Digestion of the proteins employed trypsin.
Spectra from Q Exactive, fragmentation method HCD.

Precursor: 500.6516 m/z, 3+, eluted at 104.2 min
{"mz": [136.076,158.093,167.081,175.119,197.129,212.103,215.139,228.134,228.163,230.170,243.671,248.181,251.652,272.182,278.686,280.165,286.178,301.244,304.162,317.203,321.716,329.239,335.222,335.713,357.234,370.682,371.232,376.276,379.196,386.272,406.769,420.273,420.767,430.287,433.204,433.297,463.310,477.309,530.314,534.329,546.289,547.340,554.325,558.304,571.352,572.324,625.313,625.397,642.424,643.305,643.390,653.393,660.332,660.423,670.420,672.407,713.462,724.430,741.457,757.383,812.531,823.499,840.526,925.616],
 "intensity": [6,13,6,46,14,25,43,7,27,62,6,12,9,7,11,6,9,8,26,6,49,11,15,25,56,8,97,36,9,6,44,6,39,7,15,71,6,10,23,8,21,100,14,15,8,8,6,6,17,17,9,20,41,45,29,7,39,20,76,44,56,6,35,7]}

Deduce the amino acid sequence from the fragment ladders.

The precursor at m/z 500.6516, charge 3+, has a neutral mass of 1498.933 Da.

y series, read from the C-terminus, starting from water plus a proton (19.018):
y1 376.276: +357.258 = K(+229.16)
y2 433.297: +57.021 = G
y3 547.340: +114.043 = N
y4 660.423: +113.083 = L/I
MH+ exceeds the last y ion by 839.52, corresponding to a stretch of undetermined residues

b series, N-terminal end first, starting from the mass of a proton (1.007):
b1 386.272: +385.265 = R with the terminal +229.16
b? 571.352: +185.080 = a gap consistent with A + N, or G + Q
b? 670.420: +99.068 = V
b? 741.457: +71.037 = A
b? 840.526: +99.069 = V

These steps get as far as [+229.1629]-R{185.080}VAVLNGK[+229.1629], leaving the gaps open. Any L could be I.

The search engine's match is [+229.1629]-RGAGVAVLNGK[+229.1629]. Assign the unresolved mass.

- GAG: calculated 185.080, observed 185.080
The peptide's calculated mass is 1498.935 Da.

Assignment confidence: 0.99
Explained peaks: {"547.340": "y(3)", "371.232": "b(6)²⁺", "741.457": "b(6)", "433.297": "y(2)", "230.170": "intact tag", "812.531": "a(7)", "660.423": "y(4)", "713.462": "a(6)", "420.767": "b(7)²⁺", "376.276": "y(1)", "840.526": "b(7)", "670.420": "b(5)", "335.713": "b(5)²⁺", "530.314": "y(3)-NH3", "724.430": "b(6)-NH3", "653.393": "b(5)-NH3", "642.424": "a(5)", "554.325": "b(4)-NH3", "477.309": "b(8)²⁺", "286.178": "b(4)²⁺", "534.329": "b(9)²⁺", "571.352": "b(4)", "228.134": "internal-LN", "823.499": "b(7)-NH3", "386.272": "b(1)"}